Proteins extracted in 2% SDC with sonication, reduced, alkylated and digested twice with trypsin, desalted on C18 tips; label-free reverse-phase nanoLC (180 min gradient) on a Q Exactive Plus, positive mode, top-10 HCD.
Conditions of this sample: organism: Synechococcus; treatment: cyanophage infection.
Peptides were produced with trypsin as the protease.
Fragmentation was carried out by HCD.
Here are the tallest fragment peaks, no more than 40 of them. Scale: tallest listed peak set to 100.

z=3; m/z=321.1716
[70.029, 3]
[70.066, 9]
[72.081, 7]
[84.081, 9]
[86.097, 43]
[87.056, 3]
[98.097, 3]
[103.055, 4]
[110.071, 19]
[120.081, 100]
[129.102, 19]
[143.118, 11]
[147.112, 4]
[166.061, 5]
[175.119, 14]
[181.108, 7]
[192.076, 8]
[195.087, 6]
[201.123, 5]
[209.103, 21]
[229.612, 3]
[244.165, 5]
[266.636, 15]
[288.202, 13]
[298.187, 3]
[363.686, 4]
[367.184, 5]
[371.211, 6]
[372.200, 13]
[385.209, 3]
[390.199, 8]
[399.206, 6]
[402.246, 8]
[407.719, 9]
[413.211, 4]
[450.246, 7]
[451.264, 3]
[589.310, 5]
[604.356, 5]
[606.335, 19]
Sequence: FAHGFNIR (99%)
Chemical formula: C45H64N14O10 | Theoretical neutral mass: 960.4930 Da | Mass error: -0.0 ppm | Intensity explained: 65% | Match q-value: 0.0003 | Cleavage: one end was not made by the enzyme | Residues the ladder does not order: G4-F5
Marked peaks: 120.081 [immonium F], 86.097 [immonium L/I], 209.103 [internal AH], 110.071 [immonium H], 606.335 [y5], 175.119 [y1], 372.200 [y6²⁺], 288.202 [y2], 407.719 [y7²⁺], 402.246 [y3], 181.108 [internal AH-CO], 399.206 [y7-NH3²⁺], 195.087 [internal HG], 589.310 [y5-NH3], 363.686 [y6-NH3²⁺], 87.056 [immonium N]